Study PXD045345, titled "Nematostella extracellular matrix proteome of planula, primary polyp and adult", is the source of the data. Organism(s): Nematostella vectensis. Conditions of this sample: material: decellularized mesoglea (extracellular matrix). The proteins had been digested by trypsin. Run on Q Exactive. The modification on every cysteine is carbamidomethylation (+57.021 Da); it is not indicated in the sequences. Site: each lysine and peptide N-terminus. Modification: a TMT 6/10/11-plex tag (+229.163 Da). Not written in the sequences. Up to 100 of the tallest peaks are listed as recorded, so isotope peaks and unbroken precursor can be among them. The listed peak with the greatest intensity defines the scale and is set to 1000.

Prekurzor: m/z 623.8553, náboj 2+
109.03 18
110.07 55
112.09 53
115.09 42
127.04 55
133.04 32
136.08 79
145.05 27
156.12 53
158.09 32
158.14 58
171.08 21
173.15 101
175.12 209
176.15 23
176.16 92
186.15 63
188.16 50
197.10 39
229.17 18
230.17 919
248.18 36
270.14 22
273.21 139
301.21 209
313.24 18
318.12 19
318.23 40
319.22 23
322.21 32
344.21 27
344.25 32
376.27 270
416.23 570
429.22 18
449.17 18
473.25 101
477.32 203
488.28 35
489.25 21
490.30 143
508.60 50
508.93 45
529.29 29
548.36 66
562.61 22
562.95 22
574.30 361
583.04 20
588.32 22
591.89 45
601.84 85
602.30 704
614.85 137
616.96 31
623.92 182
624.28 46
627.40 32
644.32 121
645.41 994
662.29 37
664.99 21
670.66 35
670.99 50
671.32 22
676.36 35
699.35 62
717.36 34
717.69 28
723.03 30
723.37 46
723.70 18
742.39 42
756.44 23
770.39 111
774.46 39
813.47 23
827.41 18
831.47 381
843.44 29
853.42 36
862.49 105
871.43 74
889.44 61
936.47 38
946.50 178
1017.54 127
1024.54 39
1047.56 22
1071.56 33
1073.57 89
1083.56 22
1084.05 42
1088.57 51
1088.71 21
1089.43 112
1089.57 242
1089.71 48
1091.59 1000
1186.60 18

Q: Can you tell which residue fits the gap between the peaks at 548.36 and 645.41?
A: Here the gap is 97.05, a match for proline (P) with its residue mass of 97.05.

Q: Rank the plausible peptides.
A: ADGEPATK - 99%

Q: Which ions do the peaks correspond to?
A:
* 376.27 = y1
* 477.32 = y2
* 548.36 = y3
* 645.41 = y4
* 774.46 = y5
* 831.47 = y6
* 946.50 = y7
* 301.21 = b1
* 416.23 = b2
* 473.25 = b3
* 602.30 = b4
* 699.35 = b5
* 770.39 = b6
* 871.43 = b7
* 627.40 = y4-H2O
* 756.44 = y5-H2O
* 813.47 = y6-H2O
* 853.42 = b7-H2O
* 273.21 = a1
* 574.30 = a4
* 742.39 = a6
* 843.44 = a7
* 614.85 = parent-H2O^2
* 270.14 = internal-PAT
* 230.17 = tag ion

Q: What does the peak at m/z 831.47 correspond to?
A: m/z 831.47 corresponds to y6, i.e. the last 6 residues (GEPATK), charge 1+.

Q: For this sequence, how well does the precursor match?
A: The m/z calculates to 623.8558, so the error is -0.8 ppm.